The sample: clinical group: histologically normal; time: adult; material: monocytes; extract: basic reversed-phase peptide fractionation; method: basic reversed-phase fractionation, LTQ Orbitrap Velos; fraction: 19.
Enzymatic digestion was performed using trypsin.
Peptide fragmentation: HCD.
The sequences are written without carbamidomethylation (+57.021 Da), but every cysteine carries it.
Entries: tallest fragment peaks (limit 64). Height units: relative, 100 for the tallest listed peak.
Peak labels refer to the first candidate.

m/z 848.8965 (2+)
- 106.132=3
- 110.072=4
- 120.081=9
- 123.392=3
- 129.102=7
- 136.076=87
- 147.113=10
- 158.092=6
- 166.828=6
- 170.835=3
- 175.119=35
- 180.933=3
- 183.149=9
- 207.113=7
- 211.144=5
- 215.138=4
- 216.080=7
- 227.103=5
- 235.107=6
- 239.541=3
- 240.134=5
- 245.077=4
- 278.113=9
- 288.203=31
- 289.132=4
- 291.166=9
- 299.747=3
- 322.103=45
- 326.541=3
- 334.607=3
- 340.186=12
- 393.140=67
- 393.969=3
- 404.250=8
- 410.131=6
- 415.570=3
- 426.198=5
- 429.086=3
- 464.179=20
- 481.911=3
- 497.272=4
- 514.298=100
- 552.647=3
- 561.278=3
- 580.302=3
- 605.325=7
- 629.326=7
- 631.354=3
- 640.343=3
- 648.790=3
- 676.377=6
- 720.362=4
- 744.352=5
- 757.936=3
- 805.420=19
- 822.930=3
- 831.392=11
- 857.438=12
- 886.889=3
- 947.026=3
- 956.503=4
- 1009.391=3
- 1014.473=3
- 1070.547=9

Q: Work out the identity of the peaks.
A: y1 +R 175.119, y2 +L 288.203, y4 +PE 514.298, y5 +D 629.326, y6 +D 744.352, y7 +L 857.438, y8 +V 956.503, y9 +N 1070.547, b2 +[+43.0058]-DY 322.103, b3 +A 393.140, b4 +A 464.179, y1-17 158.092, y4-17 497.272, YA-28 internal 207.113, PE internal 227.103, YA internal 235.107, YN internal 278.113, PEL internal 340.186, Y immonium 136.076

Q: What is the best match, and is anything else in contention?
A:
#1 [+43.0058]-DYAAYNVLDDPELR (99%)

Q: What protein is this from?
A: Glutaredoxin-related protein 5, mitochondrial (GLRX5, Q86SX6), residues 84 to 97.

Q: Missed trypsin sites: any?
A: Missed cleavages: none.

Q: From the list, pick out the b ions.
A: b2, b3 and b4.

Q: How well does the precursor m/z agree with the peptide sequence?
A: The calculated m/z is 848.8943, so the error is +2.6 ppm.